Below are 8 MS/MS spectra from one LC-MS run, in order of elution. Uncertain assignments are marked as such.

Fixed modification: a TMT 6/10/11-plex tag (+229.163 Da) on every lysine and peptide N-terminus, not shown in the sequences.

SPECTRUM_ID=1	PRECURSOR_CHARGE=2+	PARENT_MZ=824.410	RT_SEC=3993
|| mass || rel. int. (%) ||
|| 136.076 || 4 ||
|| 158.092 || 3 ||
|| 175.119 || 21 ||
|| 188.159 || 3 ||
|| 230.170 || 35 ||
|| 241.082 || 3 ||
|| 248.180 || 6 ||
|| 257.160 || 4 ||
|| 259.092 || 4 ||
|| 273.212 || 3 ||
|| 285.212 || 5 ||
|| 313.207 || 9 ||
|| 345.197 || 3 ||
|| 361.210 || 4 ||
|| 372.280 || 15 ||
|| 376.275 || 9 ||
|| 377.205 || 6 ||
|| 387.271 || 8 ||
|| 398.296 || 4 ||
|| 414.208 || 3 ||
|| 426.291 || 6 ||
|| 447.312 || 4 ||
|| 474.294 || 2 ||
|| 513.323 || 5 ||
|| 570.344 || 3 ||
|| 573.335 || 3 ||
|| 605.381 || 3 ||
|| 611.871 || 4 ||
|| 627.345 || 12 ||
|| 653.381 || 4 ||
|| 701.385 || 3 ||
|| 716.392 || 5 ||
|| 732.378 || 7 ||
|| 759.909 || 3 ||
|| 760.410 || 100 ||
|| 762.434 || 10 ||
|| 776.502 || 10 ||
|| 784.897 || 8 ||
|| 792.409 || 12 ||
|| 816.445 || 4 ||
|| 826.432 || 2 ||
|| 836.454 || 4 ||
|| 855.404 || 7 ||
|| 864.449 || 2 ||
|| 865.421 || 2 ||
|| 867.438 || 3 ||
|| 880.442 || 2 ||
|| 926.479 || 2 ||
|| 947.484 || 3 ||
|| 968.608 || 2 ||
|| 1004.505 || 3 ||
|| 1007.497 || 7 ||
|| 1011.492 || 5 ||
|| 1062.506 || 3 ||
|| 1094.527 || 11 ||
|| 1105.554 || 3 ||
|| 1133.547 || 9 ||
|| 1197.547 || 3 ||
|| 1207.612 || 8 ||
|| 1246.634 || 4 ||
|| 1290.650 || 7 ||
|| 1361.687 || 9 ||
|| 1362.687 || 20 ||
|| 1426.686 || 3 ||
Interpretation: M(ox)ISGM(ox)YMGELVR
Chance of being right: 0.55
Competing matches: MISGM(ox)YM(ox)GELVR (confidence 0.30)
Precursor neutral mass: 1646.805 Da
What each peak is for the first candidate:
136.076	Imm-Y
158.092	y1-NH3
175.119	y1
230.170	cleaved tag
257.160	y2-NH3
377.205	b1
387.271	y3
426.291	b2-CH4SO
513.323	b3-CH4SO
570.344	b4-CH4SO
573.335	y5
792.409	precursor-CH4SO²⁺
867.438	y7
880.442	b6-CH4SO
1007.497	y9-CH4SO
1094.527	y10-CH4SO
1197.547	b9-CH4SO
1207.612	y11-CH4SO

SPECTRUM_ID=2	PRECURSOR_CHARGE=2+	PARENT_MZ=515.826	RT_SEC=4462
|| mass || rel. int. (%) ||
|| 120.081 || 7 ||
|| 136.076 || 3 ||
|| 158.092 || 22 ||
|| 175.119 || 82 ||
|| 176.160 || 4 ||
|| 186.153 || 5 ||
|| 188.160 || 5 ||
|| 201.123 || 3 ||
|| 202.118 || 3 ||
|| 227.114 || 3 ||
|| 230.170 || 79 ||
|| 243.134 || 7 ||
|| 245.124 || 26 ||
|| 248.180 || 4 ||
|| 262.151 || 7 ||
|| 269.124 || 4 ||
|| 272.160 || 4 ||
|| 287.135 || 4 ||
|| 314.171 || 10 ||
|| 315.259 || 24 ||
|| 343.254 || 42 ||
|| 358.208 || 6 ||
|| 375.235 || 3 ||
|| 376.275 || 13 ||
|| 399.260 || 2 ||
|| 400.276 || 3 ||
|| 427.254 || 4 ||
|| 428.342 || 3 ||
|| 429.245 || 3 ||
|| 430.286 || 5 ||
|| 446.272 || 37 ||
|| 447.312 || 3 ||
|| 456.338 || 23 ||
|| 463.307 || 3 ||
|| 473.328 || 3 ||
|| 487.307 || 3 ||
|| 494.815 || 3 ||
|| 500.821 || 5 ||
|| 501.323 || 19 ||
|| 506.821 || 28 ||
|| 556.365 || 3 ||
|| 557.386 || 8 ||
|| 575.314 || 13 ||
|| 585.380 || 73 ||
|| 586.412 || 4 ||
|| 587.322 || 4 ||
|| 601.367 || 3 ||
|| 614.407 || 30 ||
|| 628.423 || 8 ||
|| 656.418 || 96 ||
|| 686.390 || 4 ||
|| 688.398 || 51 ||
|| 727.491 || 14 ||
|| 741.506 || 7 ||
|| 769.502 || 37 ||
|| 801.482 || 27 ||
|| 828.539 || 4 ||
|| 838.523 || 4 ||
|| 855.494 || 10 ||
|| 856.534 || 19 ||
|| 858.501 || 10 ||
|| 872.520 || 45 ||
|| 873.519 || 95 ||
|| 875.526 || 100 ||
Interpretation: LIEAISR
Chance of being right: 0.65
Competing matches: LLEALSR (confidence 0.25)
Precursor neutral mass: 1029.637 Da
What each peak is for the first candidate:
158.092	y1-NH3
175.119	y1
201.123	int(IS)
230.170	cleaved tag
243.134	int(IE)
245.124	y2-NH3
262.151	y2
272.160	int(AIS)
314.171	int(IEA)
315.259	a1
343.254	b1
358.208	y3-NH3
375.235	y3
427.254	int(IEAI)
428.342	a2
429.245	y4-NH3
446.272	y4
456.338	b2
506.821	precursor-H2O²⁺
557.386	a3
575.314	y5
585.380	b3
628.423	a4
656.418	b4
688.398	y6
741.506	a5
769.502	b5
828.539	a6
838.523	b6-H2O
856.534	b6

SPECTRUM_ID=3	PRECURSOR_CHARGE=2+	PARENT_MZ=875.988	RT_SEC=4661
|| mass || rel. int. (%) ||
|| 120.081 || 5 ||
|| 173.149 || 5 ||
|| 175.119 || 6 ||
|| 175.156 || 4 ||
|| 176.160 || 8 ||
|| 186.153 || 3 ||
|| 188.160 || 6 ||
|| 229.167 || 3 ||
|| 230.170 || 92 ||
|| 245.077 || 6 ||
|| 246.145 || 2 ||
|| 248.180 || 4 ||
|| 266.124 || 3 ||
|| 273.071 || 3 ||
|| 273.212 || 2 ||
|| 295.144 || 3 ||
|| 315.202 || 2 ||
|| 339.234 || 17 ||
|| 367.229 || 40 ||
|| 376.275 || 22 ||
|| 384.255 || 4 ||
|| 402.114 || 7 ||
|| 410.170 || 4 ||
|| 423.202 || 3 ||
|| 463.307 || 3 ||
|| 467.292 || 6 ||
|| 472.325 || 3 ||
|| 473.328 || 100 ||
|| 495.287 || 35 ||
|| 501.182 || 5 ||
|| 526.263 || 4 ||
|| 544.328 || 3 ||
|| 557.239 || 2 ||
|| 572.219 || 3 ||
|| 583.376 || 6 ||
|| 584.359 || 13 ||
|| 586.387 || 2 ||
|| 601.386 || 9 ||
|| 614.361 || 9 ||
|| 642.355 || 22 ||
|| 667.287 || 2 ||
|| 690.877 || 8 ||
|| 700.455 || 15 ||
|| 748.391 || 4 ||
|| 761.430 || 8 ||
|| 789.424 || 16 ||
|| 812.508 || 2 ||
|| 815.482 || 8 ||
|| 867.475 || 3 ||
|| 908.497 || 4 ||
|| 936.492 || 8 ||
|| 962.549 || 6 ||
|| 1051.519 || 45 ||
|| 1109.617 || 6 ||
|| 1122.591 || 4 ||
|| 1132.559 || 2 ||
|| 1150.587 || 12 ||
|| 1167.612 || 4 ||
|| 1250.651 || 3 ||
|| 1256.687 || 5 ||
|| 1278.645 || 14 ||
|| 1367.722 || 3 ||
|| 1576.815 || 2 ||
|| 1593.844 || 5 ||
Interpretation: HQFFFDVQPK
Chance of being right: 0.99
Competing matches: none in contention
Bond coverage: 9 of 9
Precursor neutral mass: 1749.961 Da
What each peak is:
120.081	Imm-F
230.170	cleaved tag
295.144	int(FF)
339.234	a1
367.229	b1
376.275	y1
410.170	int(FFD)
423.202	int(QFF)
467.292	a2
473.328	y2
495.287	b2
526.263	b6²⁺
557.239	int(FFFD)
583.376	y3-H2O
584.359	y3-NH3
601.386	y3
614.361	a3
642.355	b3
700.455	y4
761.430	a4
789.424	b4
815.482	y5
867.475	precursor-NH3²⁺
908.497	a5
936.492	b5
962.549	y6
1051.519	b6
1109.617	y7
1122.591	a7
1150.587	b7
1250.651	a8
1256.687	y8
1278.645	b8
1367.722	y9-NH3

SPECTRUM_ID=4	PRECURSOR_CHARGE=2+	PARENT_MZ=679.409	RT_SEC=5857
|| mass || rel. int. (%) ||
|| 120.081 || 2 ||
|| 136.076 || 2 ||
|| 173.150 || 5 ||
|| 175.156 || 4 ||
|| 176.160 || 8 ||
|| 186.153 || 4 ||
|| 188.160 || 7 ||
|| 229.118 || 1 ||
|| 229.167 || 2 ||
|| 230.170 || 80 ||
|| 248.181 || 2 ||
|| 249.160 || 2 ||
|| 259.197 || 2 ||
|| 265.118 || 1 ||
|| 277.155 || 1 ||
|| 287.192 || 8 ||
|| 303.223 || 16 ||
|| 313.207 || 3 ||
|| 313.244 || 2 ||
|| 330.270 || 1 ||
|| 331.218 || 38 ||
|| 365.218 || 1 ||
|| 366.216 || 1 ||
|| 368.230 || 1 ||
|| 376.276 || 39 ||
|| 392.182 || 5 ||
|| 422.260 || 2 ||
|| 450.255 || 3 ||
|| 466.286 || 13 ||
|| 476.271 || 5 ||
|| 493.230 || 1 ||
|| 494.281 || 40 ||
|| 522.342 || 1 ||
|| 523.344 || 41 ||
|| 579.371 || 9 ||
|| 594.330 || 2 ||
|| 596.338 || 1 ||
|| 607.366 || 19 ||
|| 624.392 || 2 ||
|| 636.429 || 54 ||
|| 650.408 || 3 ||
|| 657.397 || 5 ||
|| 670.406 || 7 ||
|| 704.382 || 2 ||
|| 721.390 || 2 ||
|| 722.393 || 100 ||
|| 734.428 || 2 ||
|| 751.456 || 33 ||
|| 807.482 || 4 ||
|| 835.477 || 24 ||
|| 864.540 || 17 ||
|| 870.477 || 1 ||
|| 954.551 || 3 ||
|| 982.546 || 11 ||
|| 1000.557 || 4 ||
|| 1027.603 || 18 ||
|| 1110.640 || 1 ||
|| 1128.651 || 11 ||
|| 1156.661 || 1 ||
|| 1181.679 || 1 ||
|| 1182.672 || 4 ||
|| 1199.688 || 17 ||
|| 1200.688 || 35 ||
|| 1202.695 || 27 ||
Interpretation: TYIDIFK
Chance of being right: 0.95
Competing matches: none in contention
Bond coverage: 6 of 6
Precursor neutral mass: 1356.803 Da
What each peak is:
120.081	Imm-F
136.076	Imm-Y
229.118	int(ID)
230.170	cleaved tag
249.160	int(YI-CO)
277.155	int(YI)
303.223	a1
331.218	b1
376.276	y1
392.182	int(YID)
466.286	a2
476.271	b2-H2O
494.281	b2
523.344	y2
579.371	a3
607.366	b3
636.429	y3
670.406	precursor-H2O²⁺
704.382	b4-H2O
722.393	b4
734.428	y4-NH3
751.456	y4
807.482	a5
835.477	b5
864.540	y5
954.551	a6
982.546	b6
1027.603	y6

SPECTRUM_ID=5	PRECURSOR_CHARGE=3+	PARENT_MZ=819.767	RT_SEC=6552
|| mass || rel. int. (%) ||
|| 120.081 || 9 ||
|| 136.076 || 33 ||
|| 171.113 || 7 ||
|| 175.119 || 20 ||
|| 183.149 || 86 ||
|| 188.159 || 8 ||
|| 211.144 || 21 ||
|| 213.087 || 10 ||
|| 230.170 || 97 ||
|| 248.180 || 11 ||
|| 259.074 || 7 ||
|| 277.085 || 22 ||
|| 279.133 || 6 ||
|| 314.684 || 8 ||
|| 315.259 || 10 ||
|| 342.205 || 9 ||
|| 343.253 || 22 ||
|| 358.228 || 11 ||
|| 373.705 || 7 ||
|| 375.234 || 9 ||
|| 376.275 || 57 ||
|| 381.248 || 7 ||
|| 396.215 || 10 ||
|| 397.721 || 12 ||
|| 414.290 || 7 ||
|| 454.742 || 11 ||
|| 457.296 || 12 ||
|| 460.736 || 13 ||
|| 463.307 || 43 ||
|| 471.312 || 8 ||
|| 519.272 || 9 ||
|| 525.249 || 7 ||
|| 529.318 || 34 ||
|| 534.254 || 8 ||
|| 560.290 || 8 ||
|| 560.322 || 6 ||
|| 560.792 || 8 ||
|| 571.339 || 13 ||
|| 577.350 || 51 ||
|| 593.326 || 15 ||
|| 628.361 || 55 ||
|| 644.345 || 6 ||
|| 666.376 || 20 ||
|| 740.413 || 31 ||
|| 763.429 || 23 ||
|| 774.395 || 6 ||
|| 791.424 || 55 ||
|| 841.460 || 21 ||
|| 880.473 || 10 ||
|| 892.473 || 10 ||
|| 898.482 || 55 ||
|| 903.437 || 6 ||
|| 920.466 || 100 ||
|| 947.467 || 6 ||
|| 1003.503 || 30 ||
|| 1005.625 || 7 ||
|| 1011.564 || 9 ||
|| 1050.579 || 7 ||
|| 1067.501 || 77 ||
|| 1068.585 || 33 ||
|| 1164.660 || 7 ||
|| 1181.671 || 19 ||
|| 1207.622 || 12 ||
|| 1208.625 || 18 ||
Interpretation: LADHQNQTIGVNALMNVFSR
Chance of being right: 0.75
Competing matches: none in contention
Precursor neutral mass: 2456.279 Da
What each peak is:
120.081	Imm-F
175.119	y1
230.170	cleaved tag
315.259	a1
343.253	b1
397.721	b5²⁺
414.290	b2
454.742	b6²⁺
460.736	y8-NH3²⁺
529.318	b3
560.290	b8-H2O²⁺
560.792	b8-H2O²⁺ iso1
666.376	b4
920.466	y8-NH3
1207.622	y11
Likely interfering peptide: LNNGYEM(ox)PILGLGTYNSK (3+), giving y1 376.275, b2 457.296, y2 463.307, b3 571.339, y3 577.350, b4 628.361, y4 740.413, b5 791.424, y5 841.460, y6 898.482, y7 1011.564, b7 1067.501, y8 1068.585, y9 1181.671

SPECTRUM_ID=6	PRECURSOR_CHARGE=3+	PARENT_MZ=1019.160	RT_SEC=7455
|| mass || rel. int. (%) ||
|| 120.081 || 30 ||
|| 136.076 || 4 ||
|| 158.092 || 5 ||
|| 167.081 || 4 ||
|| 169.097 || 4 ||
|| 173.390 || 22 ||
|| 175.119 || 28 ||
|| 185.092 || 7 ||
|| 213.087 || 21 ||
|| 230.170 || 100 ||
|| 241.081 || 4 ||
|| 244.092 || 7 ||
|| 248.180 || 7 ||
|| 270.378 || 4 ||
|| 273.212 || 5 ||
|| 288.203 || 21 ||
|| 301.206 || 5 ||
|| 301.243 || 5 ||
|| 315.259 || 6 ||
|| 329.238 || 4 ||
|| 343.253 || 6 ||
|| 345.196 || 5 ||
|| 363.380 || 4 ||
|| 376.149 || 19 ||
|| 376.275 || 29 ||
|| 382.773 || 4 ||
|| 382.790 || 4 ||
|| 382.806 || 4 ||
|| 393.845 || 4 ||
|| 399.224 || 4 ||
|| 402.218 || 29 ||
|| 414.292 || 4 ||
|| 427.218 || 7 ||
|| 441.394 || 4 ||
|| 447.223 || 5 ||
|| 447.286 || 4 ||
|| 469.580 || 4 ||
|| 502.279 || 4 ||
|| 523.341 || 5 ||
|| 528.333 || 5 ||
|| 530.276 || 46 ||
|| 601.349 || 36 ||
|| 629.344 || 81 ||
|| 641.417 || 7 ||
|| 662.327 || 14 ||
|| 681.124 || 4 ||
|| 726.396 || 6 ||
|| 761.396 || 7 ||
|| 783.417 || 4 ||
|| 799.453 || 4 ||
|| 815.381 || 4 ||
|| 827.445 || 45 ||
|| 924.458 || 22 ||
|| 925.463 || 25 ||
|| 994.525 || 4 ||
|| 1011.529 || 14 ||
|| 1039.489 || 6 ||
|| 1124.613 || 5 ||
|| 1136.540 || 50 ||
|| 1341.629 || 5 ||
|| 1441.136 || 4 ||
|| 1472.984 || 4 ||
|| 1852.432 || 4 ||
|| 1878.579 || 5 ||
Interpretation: GDQVPTPSIEFEEGGFPDYVMNEIR
Chance of being right: 0.99
Competing matches: none in contention
Bond coverage: 14 of 24
Precursor neutral mass: 3054.458 Da
What each peak is:
120.081	Imm-F
136.076	Imm-Y
158.092	y1-NH3
167.081	int(PS-H2O)
175.119	y1
185.092	int(PS)
213.087	int(PD)
230.170	cleaved tag
244.092	int(DQ)
288.203	y2
376.149	int(PDY)
399.224	int(TPSI)
402.218	b2
427.218	int(PSIE)
502.279	a3
530.276	b3
601.349	a4
629.344	b4
662.327	y5
726.396	b5
761.396	y6
799.453	a6
827.445	b6
924.458	y7
1011.529	b8
1039.489	y8
1124.613	b9
1136.540	y9

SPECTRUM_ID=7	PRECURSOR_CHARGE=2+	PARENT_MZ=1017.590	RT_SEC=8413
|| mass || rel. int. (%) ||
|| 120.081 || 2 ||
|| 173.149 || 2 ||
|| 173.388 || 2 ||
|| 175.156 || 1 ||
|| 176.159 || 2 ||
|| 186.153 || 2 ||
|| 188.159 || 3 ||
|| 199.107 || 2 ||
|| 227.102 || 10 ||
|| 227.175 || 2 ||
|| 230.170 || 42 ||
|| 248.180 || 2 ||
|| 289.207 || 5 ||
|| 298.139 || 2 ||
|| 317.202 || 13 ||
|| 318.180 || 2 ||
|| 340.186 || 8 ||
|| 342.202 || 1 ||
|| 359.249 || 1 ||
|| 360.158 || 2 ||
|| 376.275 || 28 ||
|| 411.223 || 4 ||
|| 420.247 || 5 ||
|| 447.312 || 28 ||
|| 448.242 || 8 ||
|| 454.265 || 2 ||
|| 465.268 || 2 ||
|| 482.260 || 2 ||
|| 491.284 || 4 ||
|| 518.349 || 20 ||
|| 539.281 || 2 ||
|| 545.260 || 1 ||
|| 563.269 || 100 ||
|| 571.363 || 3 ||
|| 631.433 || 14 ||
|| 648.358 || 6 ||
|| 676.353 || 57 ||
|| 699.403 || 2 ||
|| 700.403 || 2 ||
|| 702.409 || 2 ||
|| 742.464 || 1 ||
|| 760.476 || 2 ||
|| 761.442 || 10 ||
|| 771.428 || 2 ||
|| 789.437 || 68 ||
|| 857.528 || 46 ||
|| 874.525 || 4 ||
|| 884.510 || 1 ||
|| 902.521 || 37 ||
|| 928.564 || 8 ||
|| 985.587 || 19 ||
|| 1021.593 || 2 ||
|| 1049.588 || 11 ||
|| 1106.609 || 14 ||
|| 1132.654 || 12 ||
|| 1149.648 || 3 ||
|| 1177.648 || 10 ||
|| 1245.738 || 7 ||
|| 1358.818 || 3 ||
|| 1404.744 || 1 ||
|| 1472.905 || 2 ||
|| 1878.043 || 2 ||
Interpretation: SMDLLLFGAPELAAK
Chance of being right: 0.99
Competing matches: none in contention
Bond coverage: 14 of 14
Precursor neutral mass: 2033.165 Da
What each peak is:
120.081	Imm-F
199.107	int(PE-CO)
227.102	int(PE)
227.175	int(LL)
230.170	cleaved tag
289.207	a1
298.139	int(APE)
317.202	b1
318.180	int(LFG)
340.186	int(PEL)
342.202	int(DLL)
359.249	y1-NH3
360.158	int(MDL)
376.275	y1
411.223	int(APEL)
420.247	a2
447.312	y2
448.242	b2
482.260	int(PELAA)
518.349	y3
545.260	b3-H2O
563.269	b3
631.433	y4
648.358	a4
676.353	b4
742.464	y5-H2O
760.476	y5
761.442	a5
771.428	b5-H2O
789.437	b5
857.528	y6
874.525	a6
884.510	b6-H2O
902.521	b6
928.564	y7
985.587	y8
1021.593	a7
1049.588	b7
1106.609	b8
1132.654	y9
1149.648	a9
1177.648	b9
1245.738	y10
1358.818	y11

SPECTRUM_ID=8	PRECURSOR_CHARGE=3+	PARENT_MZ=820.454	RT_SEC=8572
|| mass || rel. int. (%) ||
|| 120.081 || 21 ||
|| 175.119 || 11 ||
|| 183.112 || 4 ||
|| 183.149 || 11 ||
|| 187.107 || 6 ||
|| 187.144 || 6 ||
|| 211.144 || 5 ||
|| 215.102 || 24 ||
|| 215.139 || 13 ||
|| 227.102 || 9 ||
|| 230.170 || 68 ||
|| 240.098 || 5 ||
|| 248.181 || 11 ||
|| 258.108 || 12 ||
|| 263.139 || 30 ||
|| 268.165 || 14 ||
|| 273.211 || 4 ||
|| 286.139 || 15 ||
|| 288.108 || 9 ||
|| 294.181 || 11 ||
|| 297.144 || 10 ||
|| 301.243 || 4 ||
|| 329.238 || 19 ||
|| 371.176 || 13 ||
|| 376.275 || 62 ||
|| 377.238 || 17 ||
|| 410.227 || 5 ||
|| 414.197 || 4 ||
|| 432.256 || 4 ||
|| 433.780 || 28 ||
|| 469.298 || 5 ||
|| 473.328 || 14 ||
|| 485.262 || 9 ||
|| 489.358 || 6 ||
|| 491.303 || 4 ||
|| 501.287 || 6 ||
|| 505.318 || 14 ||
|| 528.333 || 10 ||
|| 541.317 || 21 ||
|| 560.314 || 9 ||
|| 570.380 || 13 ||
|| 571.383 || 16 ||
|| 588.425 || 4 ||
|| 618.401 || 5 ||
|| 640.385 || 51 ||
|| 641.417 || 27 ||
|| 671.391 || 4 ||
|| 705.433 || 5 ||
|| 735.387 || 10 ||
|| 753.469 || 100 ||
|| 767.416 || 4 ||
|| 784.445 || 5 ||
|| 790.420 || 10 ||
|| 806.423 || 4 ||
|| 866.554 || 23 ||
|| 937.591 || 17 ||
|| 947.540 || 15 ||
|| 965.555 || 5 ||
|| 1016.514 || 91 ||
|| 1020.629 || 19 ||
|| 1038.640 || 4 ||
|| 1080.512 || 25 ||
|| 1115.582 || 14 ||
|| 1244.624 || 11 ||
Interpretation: VPDVLLATLEVPEFM(ox)QVTGR
Chance of being right: 0.99
Competing matches: none in contention
Bond coverage: 11 of 19
Precursor neutral mass: 2458.340 Da
What each peak is:
120.081	Imm-F
175.119	y1
230.170	cleaved tag
301.243	a1
329.238	b1
432.256	y4
541.317	b3
560.314	y5
640.385	b4
753.469	b5
790.420	y7-CH4SO
866.554	b6
937.591	b7
1016.514	y9-CH4SO
1020.629	b8-H2O
1038.640	b8
1080.512	y9
1115.582	y10-CH4SO
1244.624	y11-CH4SO

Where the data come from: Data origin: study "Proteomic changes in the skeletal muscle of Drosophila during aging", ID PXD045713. Taxonomy: Drosophila melanogaster. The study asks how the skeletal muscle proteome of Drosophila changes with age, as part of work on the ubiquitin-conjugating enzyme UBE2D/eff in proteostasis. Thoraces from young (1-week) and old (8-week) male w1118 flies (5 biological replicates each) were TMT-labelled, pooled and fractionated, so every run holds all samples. The sample: run type: fraction series; strain: w1118; material: thorax (skeletal muscle), male; mixed conditions: age 1 week and 8 weeks; fraction: 7. The digest was prepared with trypsin. Acquisition details: instrument Orbitrap Fusion, fragmentation HCD.